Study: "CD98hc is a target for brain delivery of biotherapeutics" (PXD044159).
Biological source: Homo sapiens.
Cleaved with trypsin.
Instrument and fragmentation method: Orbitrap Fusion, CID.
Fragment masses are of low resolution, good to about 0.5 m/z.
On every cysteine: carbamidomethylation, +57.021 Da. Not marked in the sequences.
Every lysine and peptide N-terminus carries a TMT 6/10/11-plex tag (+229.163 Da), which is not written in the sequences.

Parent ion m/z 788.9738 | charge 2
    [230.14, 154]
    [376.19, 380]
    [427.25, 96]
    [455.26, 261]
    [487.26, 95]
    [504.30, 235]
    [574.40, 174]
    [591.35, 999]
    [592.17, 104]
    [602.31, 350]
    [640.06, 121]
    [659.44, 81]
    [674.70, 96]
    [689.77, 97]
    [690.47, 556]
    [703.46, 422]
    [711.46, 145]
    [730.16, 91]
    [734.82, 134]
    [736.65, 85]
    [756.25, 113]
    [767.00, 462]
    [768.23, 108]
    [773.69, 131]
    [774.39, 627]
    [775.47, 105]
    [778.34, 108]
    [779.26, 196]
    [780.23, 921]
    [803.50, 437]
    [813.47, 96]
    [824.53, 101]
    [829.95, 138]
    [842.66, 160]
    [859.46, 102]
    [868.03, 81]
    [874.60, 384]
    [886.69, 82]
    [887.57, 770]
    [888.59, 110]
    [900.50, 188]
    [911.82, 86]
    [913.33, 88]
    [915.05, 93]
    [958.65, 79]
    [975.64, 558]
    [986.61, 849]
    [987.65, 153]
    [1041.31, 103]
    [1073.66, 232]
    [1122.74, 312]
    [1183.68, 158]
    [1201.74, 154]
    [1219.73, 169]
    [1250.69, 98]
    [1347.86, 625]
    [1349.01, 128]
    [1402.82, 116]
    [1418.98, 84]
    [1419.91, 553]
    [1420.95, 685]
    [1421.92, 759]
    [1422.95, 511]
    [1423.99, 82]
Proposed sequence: PQFTALVSQK
ID confidence: firm, 99%
Other candidates: none found
Modifications: only the fixed ones | Molecular formula: C67[13C]8H123N15[15N]2O19 | Mass error: -3.8 ppm | Backbone bonds with an ion: 9 of 9 | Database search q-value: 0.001 | Order not fixed by the main ion series: none
Assignments: y_3 591.35; parent-H2O 2+ 780.23; b_7 986.61; b_6 887.57; b_5 774.39; y_7 975.64; y_4 690.47; y_5 803.50; b_4 703.46; y_6 874.60; y_1 376.19; b_3 602.31; y_8 1122.74; b_2 455.26; y_2 504.30; b_8 1073.66; a_3 or y_3-NH3 574.40; b_9-H2O 1183.68; b_9 1201.74; b_7 M+1 987.65; b_6 M+1 888.59; b_5 M+1 775.47; y_3 M+1 592.17; y_9 1250.69; a_2 427.25; y_2-NH3 487.26